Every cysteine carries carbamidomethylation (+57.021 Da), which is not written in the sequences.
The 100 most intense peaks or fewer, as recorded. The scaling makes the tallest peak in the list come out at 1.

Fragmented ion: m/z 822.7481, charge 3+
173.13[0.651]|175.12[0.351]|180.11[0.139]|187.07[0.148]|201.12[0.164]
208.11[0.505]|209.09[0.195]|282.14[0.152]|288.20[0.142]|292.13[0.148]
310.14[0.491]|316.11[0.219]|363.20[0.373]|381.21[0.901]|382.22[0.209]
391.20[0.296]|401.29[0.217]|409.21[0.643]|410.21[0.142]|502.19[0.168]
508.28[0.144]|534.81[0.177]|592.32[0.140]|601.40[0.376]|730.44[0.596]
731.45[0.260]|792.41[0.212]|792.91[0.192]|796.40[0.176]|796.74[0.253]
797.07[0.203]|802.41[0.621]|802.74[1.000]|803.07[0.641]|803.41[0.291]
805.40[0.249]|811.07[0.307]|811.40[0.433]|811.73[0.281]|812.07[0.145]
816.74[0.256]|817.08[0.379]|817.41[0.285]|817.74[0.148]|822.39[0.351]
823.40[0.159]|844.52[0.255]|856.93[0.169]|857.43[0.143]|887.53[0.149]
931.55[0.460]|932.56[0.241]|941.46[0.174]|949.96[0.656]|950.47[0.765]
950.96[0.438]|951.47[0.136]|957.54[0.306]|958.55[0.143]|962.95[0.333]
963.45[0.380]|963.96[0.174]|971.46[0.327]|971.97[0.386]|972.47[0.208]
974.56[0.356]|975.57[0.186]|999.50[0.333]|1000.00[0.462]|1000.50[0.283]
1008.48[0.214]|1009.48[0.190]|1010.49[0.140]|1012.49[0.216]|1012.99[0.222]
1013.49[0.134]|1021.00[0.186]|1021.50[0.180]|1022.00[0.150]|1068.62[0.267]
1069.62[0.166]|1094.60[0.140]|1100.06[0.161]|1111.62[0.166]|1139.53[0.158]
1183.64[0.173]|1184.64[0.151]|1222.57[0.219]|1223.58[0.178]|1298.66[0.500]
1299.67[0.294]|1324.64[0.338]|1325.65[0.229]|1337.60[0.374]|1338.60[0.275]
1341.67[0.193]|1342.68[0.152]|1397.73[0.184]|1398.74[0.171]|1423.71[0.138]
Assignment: QPTVVGEEWVDDHSR[Deamidated]ETVILR
Est. probability: 0.90
Runners-up: none
Mods: citrullination on R15
Backbone bonds with an ion: 11 of 20
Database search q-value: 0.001
Protein match: Cornulin (CRNN, Q9UBG3)
Species: Homo sapiens
Precursor neutral mass: 2465.222 Da
Residues the ladder does not order: Q1-V4, G6-V10, T17-V18
Annotation: y1 (175.12), y2 (288.20), y3 (401.29), y5 (601.40), y6 (730.44), y7 (887.53), y8 (974.56), y9 (1111.62), y11 (1341.67), y16 2+ (971.46), y17 2+ (1021.00), y8-NH3 (957.54), y9-NH3 (1094.60), y11-NH3 (1324.64), y12-NH3 (1423.71), y13-NH3 2+ (805.40), y16-NH3 2+ (962.95), y17-NH3 2+ (1012.49), b2-H2O (208.11), b2-NH3 (209.09), b3-NH3 (310.14), b4-NH3 (409.21), b5-NH3 (508.28), b9-H2O (1008.48), b11-H2O (1222.57), b12-H2O (1337.60), p-H2O 3+ (816.74), internal-TV-CO (173.13), internal-GE (187.07), internal-TV (201.12), internal-GEE (316.11), internal-GEEW (502.19), b4-NH3 isotope (410.21), y6 isotope (731.45), p-H2O 3+ isotope (817.08), p-H2O 3+ 2nd isotope (817.41), p-H2O 3+ 3rd isotope (817.74), y8-NH3 isotope (958.55), y16-NH3 2+ isotope (963.45), y16-NH3 2+ 2nd isotope (963.96), y16 2+ isotope (971.97), y16 2+ 2nd isotope (972.47), y8 isotope (975.57), b9-H2O isotope (1009.48), b9-H2O 2nd isotope (1010.49), y17-NH3 2+ isotope (1012.99), y17-NH3 2+ 2nd isotope (1013.49), y17 2+ isotope (1021.50), y17 2+ 2nd isotope (1022.00), b11-H2O isotope (1223.58), y11-NH3 isotope (1325.65), b12-H2O isotope (1338.60), y11 isotope (1342.68)

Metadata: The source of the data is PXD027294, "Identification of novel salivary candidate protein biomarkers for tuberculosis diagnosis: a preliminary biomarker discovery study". Sample origin: Homo sapiens. Proteolysis was carried out with trypsin. The spectra come from Q Exactive, and fragmentation was by HCD.